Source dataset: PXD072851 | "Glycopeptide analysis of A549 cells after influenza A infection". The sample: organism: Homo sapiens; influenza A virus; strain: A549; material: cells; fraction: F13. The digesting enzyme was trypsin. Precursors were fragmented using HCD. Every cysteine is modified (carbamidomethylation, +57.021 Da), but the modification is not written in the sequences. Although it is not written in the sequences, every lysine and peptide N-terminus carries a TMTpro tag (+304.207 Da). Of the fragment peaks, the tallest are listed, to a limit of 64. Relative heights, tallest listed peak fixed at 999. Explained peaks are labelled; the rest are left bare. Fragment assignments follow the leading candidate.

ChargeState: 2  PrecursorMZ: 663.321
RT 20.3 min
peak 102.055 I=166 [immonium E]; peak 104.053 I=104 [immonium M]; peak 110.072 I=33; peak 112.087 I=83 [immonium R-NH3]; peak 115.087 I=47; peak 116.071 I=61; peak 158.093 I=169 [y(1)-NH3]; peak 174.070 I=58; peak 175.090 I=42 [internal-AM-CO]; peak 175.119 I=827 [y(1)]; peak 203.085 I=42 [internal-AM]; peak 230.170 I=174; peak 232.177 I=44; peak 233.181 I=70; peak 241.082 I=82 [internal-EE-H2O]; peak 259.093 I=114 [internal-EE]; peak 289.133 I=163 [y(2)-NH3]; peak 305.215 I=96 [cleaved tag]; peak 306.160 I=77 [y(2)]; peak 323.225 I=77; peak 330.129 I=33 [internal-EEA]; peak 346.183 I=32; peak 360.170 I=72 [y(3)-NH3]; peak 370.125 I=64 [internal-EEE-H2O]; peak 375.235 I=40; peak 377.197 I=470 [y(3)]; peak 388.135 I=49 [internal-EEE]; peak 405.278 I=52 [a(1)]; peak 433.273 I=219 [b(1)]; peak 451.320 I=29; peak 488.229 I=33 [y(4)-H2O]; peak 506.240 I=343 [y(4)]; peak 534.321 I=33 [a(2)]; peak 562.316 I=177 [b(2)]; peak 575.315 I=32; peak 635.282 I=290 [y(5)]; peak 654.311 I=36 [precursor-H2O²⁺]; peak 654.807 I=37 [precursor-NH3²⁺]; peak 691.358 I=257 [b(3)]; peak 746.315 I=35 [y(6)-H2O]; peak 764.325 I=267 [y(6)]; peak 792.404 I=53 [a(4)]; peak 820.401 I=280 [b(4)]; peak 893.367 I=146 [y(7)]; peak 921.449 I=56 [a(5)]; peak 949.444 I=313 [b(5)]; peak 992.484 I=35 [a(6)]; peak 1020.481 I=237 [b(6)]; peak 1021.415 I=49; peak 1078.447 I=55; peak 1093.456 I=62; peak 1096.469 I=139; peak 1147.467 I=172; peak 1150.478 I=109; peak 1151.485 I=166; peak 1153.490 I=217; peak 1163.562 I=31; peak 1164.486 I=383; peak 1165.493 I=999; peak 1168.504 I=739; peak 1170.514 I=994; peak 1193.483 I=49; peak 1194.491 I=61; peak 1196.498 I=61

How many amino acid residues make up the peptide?
8 residues.

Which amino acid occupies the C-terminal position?
R (arginine).

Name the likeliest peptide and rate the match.
QEEEEAMR
Probability correct: 0.99
Alternatives: none in contention

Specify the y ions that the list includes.
y1, y2, y3, y4, y5, y6 and y7.

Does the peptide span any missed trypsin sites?
No site was missed.

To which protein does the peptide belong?
YTH domain-containing family protein 3 (YTHDF3, Q7Z739, Homo sapiens), residues 570 to 577.